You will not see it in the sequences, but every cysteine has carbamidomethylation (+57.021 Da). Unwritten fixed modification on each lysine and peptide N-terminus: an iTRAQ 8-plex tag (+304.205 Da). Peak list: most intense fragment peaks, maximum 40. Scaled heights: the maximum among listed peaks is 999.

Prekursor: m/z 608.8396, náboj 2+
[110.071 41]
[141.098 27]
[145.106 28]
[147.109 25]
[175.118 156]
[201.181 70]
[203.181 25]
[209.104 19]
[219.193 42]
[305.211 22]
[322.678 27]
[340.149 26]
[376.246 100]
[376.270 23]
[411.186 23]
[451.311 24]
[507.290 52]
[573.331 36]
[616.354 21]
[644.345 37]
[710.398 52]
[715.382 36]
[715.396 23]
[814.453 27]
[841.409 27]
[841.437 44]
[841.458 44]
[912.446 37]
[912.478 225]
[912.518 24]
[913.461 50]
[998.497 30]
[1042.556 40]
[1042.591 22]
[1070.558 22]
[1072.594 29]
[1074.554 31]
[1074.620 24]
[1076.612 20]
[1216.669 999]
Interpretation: AMHAVIDR 0.99
Chemical formula: C45[13C]7H89N16[15N]O14S
Theoretical neutral mass: 1215.6701 Da
Precursor mass error: -4.5 ppm
Cleavages seen: 6 of 7
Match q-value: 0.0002
Measured neutral mass: 1215.665 Da
Peaks accounted for: 110.071: imm(H) | 175.118: y1 | 305.211: cleaved tag | 376.246: b1 | 507.290: b2 | 573.331: y5 | 616.354: a3 | 644.345: b3 | 710.398: y6 | 715.382: b4 | 814.453: b5 | 841.437: y7 | 1042.556: b7 | 1216.669: prec

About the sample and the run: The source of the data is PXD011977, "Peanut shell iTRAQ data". Derived from Arachis hypogaea. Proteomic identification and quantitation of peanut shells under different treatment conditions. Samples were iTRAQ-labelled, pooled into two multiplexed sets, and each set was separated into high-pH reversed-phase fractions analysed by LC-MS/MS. The sample: run type: fraction series; material: shell; extract: high-pH reversed-phase peptide fraction; itraq channels: mixed treatment conditions. The sample was digested using trypsin. Which instrument? TripleTOF 5600.